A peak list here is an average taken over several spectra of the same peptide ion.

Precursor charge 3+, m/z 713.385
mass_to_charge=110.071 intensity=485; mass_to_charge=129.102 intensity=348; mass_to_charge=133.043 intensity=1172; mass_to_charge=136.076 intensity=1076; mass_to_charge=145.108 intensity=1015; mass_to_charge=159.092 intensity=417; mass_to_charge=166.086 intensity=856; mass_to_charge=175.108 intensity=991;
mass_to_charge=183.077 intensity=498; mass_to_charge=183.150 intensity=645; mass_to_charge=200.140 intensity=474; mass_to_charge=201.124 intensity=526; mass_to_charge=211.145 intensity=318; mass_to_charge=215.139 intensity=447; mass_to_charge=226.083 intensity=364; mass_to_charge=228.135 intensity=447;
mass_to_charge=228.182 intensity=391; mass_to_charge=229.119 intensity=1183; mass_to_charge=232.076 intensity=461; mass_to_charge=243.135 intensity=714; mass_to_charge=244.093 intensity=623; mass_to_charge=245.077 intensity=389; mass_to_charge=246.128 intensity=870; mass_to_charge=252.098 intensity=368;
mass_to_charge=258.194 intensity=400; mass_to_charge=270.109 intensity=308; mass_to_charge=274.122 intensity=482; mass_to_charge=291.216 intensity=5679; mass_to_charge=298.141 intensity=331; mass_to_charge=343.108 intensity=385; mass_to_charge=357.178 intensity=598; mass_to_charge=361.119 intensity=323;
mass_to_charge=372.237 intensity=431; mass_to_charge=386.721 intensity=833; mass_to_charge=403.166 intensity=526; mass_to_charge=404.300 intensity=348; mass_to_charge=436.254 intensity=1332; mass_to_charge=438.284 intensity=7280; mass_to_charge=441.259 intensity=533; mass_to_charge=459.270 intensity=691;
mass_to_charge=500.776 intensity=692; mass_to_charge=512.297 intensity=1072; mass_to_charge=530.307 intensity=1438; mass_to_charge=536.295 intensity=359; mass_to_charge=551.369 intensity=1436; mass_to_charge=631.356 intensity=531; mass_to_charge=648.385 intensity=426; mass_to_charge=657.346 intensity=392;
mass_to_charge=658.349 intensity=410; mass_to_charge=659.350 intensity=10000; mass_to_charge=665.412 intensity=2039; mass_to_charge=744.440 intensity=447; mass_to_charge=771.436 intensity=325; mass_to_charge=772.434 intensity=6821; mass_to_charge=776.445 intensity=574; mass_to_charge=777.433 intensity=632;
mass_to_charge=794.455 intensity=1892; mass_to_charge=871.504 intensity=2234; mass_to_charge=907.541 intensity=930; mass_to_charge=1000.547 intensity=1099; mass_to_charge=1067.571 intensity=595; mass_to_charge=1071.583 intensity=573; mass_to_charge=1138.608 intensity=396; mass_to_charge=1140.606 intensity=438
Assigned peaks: y1 +K[iTRAQ4plex] = 291.22 | y2 +F = 438.28 | y3 +I = 551.37 | y4 +N = 665.41 | y5 +E = 794.46 | y6 +L = 907.54 | y7 +C[Carbamidomethyl] = 1067.57 | y8 +A = 1138.61 | b1 +[iTRAQ4plex]-I = 258.19 | b2 +N = 372.24 | b3 +S = 459.27 | b4 +A = 530.31 | b5 +E = 659.35 | b6 +I = 772.43 | b7 +V = 871.50 | b8 +E = 1000.55 | b9 +A = 1071.58 | y4-NH3 = 648.39 | y5-H2O = 776.45 | y5-NH3 = 777.43 | b3-H2O = 441.26 | b4-H2O = 512.30 | a5 = 631.36 | a6 = 744.44 | int. NI-CO = 200.14 | int. VE-CO = 201.12 | int. EI-CO = 215.14 | int. EN-H2O = 226.08 | int. NI = 228.14 | int. VE = 229.12 | int. AC[Carbamidomethyl] = 232.08 | int. EI = 243.14 | int. EN = 244.09 | int. C[Carbamidomethyl]L-CO = 246.13 | int. C[Carbamidomethyl]L = 274.12 | int. EAC[Carbamidomethyl]-H2O = 343.11 | int. LEN = 357.18 | int. EAC[Carbamidomethyl] = 361.12 | int. C[Carbamidomethyl]LE = 403.17 | imm(C(cam)) = 133.04 | whole tag = 145.11
Call: [iTRAQ4plex]-INSAEIVEAC[Carbamidomethyl]LENIFK[iTRAQ4plex]
Match confidence: confident, 99%
Other possibilities: n/a
Chemical formula: C89[13C]6H156N22[15N]2O29S
Intensity explained: 82%

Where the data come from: Taxonomy: Plasmodium falciparum. The experiment used HCD for fragmentation.